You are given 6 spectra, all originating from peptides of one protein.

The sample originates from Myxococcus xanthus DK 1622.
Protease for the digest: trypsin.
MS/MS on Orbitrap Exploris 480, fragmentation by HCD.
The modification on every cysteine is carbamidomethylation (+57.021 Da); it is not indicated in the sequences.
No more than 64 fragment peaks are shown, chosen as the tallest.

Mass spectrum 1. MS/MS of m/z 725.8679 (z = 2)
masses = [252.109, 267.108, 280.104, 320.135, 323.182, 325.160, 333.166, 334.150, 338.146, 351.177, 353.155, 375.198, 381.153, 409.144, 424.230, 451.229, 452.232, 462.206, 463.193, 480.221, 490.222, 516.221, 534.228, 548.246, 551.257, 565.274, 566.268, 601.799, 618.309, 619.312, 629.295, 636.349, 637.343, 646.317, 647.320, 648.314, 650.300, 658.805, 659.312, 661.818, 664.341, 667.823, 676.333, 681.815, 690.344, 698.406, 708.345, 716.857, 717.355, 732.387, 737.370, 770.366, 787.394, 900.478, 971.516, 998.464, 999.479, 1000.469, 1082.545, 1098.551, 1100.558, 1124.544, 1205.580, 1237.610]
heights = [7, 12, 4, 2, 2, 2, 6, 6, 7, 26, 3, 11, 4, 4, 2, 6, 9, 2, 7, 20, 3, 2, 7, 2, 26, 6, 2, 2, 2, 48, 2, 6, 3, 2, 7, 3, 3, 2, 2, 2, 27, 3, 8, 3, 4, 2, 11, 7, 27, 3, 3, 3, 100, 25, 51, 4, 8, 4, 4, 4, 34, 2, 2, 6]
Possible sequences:
- VNHEALPSLDEAR: 99%
Assigned peaks:
y7	787.394
y9	971.516
y11^2	619.312
y10	1100.558
b6	664.341
prec-NH3^2	717.355
b5	551.257
b3	351.177
y8	900.478
b4	480.221
int(HE)	267.108
y3	375.198
y12^2	676.333
b5-NH3	534.228
b6-NH3	647.320
prec-H2O^2	716.857
int(HEA)	338.146
int(NH)	252.109
b4-NH3	463.193
int(HEAL)	451.229
b3-H2O	333.166
b3-NH3	334.150
y11	1237.610
a6	636.349
y6	690.344
int(NHE)	381.153
y10-H2O	1082.545
y12-NH3^2	667.823
y7-NH3	770.366
y4	490.222
a3	323.182
int(HEA-H2O)	320.135
b11	1205.580
b4-H2O	462.206

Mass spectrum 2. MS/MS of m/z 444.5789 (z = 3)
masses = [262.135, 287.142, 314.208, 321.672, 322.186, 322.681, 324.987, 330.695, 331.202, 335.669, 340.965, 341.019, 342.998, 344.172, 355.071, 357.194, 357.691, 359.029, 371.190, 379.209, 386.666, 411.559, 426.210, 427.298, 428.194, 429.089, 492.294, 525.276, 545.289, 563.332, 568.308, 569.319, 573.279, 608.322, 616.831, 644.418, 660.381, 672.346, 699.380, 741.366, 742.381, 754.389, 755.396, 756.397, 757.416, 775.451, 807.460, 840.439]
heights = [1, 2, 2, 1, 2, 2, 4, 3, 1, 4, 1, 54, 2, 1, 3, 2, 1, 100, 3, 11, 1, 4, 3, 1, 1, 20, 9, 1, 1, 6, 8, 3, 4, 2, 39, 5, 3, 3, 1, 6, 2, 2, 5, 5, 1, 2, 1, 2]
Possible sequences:
- VPGRDFPAIGFR: 99%
Assigned peaks:
y11^2	616.831
y3	379.209
y4	492.294
y10^2	568.308
y5	563.332
y11^3	411.559
int(PGRDF)	573.279
y6^2	330.695
y6	660.381
int(PGRD)	426.210
b6	672.346
y11-NH3^2	608.322
b8	840.439
y2	322.186
y7	807.460
b5	525.276

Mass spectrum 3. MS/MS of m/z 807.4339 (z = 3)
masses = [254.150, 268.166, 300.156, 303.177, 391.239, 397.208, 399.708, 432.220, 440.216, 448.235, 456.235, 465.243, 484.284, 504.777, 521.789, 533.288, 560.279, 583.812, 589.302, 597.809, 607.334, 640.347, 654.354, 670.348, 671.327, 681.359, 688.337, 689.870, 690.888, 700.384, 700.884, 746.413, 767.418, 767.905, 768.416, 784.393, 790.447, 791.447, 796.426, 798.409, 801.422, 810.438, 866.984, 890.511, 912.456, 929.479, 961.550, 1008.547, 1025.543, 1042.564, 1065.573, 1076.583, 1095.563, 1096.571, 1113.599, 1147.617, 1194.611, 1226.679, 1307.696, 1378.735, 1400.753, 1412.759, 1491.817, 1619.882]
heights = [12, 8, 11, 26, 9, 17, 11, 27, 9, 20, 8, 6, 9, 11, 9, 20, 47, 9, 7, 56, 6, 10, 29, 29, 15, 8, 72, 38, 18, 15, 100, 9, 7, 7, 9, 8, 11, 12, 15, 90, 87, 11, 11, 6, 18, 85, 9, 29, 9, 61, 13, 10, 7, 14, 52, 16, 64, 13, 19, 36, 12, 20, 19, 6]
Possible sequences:
- VRLDADQPLGELALQLQQEQR: 99%
Assigned peaks:
b7	798.409
y6	801.422
y7	929.479
y5	688.337
b11	1194.611
y8	1042.564
b11^2	597.809
y9	1113.599
y4	560.279
b13^2	689.870
b13	1378.735
b9	1008.547
b12^2	654.354
b6	670.348
y3	432.220
y2	303.177
b8^2	448.235
b10^2	533.288
y12	1412.759
b14	1491.817
b12	1307.696
y7-NH3	912.456
int(PLGE)	397.208
y9-NH3	1096.571
b10	1065.573
y10	1226.679
b7^2	399.708
int(LDA)	300.156
b9^2	504.777
b16^2	866.984
b15^2	810.438
y8-NH3	1025.543
b14^2	746.413
b4	484.284
y8^2	521.789
b13-NH3^2	681.359
int(PLG)	268.166
y7-H2O^2	456.235
y6-NH3	784.393
b15	1619.882
y7^2	465.243

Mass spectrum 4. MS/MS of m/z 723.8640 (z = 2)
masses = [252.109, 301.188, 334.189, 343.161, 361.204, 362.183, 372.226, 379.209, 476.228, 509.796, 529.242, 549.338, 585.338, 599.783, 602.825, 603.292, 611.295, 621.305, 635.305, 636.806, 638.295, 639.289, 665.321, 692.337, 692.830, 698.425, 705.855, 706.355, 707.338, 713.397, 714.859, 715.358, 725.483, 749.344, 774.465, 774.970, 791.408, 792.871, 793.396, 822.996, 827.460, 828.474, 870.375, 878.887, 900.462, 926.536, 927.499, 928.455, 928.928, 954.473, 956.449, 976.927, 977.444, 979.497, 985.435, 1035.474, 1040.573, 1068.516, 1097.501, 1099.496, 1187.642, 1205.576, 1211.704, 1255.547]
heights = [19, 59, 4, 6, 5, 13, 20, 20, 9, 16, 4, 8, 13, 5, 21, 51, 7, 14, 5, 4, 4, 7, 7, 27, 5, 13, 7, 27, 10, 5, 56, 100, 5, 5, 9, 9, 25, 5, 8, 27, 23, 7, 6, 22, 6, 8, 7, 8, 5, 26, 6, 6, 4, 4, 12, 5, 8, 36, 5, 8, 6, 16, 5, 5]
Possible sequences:
- QLHNYVASVMER: 99%
Assigned peaks:
prec-H2O^2	714.859
y10^2	603.292
y9	1068.516
y6	692.337
y8	954.473
y7	791.408
b3	379.209
int(HN)	252.109
y10	1205.576
y5	621.305
b3-NH3	362.183
b4-NH3	476.228
b5-NH3	639.289
b11^2	636.806

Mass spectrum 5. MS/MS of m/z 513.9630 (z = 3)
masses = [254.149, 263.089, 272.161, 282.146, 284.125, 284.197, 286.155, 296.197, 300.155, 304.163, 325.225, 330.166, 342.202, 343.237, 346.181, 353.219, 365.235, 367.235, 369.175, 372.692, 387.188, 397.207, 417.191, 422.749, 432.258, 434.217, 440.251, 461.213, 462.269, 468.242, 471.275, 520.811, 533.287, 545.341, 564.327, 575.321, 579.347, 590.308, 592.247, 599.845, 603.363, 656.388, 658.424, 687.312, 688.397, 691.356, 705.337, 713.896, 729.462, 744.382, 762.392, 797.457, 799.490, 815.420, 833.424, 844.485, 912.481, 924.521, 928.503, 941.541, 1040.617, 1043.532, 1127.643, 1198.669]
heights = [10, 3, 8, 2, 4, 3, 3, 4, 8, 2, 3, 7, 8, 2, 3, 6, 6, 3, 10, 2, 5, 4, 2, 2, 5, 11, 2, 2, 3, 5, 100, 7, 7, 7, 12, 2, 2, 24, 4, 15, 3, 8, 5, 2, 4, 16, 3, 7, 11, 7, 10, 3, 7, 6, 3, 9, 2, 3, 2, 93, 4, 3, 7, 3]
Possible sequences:
- IDLASVPDALLKER: 99%
Assigned peaks:
y8^2	471.275
y8	941.541
y11^2	599.845
y10^2	564.327
y6	729.462
int(LAS-H2O)	254.149
y7	844.485
int(LAS)	272.161
y12^2	656.388
b3	342.202
int(DLA)	300.155
y4	545.341
y13^2	713.896
y10	1127.643
y9^2	520.811
y6^2	365.235
int(DLAS)	387.188
y3	432.258
y5	658.424
y9	1040.617
int(PDA)	284.125
int(PDAL)	397.207
y8-H2O^2	462.269
y8-NH3	924.521
y11	1198.669
y2-H2O	286.155
y2	304.163
y7^2	422.749

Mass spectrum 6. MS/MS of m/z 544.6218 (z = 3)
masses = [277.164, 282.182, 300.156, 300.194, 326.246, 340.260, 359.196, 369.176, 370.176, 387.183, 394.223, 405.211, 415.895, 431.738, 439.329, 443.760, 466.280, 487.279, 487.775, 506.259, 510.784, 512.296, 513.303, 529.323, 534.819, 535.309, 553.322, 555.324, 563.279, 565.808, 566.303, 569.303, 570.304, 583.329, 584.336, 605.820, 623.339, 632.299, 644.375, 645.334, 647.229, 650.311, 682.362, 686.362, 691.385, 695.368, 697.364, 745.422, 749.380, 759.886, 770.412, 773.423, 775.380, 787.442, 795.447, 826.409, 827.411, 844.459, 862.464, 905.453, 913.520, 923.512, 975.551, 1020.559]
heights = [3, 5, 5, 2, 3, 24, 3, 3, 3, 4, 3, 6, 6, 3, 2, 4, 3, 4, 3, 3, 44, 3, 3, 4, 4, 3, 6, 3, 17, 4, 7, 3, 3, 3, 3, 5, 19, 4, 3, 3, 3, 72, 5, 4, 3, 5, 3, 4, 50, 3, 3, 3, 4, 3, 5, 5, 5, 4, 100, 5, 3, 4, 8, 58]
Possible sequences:
- LEGSPQPGALEHAVAR: 99%
Assigned peaks:
y10	1020.559
y10^2	510.784
y12^2	623.339
y11-NH3^2	566.303
y5	553.322
y6	682.362
y14^2	695.368
b3	300.156
y7	795.447
y14-H2O^2	686.362
y11-H2O^2	565.808
b4	387.183
y9	923.512
y15^2	759.886
b4-H2O	369.176
y5^2	277.164
Likely interfering peptide: IILVSGTGGSGK [z=2] - b3 340.260, y5 405.211, b4 439.329, y6 506.259, y7 563.279, y8 650.311, y9 749.380, y10 862.464, y11 975.551

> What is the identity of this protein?
Non-ribosomal peptide synthase (MXAN_4598, Q1D3K7).